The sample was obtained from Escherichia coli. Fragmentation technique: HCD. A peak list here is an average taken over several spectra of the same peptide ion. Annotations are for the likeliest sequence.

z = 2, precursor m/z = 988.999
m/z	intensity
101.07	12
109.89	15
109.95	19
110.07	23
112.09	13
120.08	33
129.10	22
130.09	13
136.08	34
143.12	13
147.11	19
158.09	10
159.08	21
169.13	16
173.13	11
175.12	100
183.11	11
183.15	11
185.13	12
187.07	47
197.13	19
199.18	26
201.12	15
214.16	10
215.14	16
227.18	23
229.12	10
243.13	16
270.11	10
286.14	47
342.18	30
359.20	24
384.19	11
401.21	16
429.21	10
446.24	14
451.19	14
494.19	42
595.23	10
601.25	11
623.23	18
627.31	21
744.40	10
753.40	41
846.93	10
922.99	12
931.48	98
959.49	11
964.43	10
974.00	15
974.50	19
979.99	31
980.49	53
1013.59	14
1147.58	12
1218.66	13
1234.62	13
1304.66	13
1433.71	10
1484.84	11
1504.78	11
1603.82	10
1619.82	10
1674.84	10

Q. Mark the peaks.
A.
101.07,imm. Q
112.09,imm. R-NH3
158.09,y1-NH3
159.08,a2
175.12,y1
187.07,b2
199.18,internal-LL-CO
201.12,internal-EV-CO
215.14,internal-LE-CO
227.18,internal-LL
229.12,internal-EV
243.13,internal-LE
286.14,b3
342.18,y3-NH3
359.20,y3
429.21,y4-NH3
446.24,y4
494.19,b5
595.23,a6
623.23,b6
922.99,y17-NH3 2+
931.48,y17 2+
964.43,b9
979.99,parent-H2O 2+
980.49,parent-NH3 2+
1013.59,y9
1603.82,y14-NH3
1674.84,y15-NH3

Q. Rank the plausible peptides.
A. DAVADEVLENLLQVSPSR plus a sodium ion in place of a proton (+21.982 Da), site not determined
Est. probability: 99%

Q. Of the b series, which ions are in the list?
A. b2, b3, b5, b6 and b9.

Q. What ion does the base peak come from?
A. That peak, m/z 175.12, is y1: the last residue (R), charge 1+.

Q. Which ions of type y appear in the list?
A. y1, y3, y4, y9 and y17.

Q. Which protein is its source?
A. Type IV methyl-directed restriction enzyme EcoKMrr (mrr, P24202), residues 153 to 170.